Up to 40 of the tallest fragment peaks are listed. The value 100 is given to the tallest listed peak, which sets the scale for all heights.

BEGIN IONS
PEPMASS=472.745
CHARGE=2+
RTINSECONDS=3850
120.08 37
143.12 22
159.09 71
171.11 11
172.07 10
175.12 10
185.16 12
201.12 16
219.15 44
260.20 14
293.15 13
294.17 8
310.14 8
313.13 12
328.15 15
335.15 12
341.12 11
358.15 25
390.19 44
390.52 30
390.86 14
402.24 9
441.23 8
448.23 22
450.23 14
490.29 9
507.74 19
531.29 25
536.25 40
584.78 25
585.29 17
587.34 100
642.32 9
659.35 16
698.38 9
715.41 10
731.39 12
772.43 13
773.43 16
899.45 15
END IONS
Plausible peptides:
1) NGWPTELK | 99%
Calculated monoisotopic mass: 943.4763 Da | Matched intensity: 34% | Protein: Aconitate hydratase, mitochondrial (CHLRE_01g042750v5, A0A2K3E7I5) | Protein positions: 412-419 | Taxon: Chlamydomonas reinhardtii | Measured neutral mass: 943.475 Da | Residues whose order the peaks leave open: N1-G2, T5-E6, L7-K8
Assignments: 159.09 = immonium W; 172.07 = b2; 260.20 = y2; 294.17 = y5^2+; 310.14 = PTE-H2O internal; 328.15 = PTE internal; 341.12 = b3-NH3; 358.15 = b3; 441.23 = PTEL internal; 490.29 = y4; 587.34 = y5
Probably mixed in: GILQEAVGR, 2+, precursor 471.77. Ions: 171.11 = b2; 175.12 = y1; 402.24 = y4; 531.29 = y5; 659.35 = y6; 772.43 = y7

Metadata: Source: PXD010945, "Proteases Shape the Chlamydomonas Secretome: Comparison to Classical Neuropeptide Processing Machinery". Taxon: Chlamydomonas reinhardtii. Conditions of this sample: material: soluble secretome of mating gametes; extract: SDS-PAGE gel slice, tryptic digest. The protease used was trypsin. For these measurements the instrument was Orbitrap Fusion.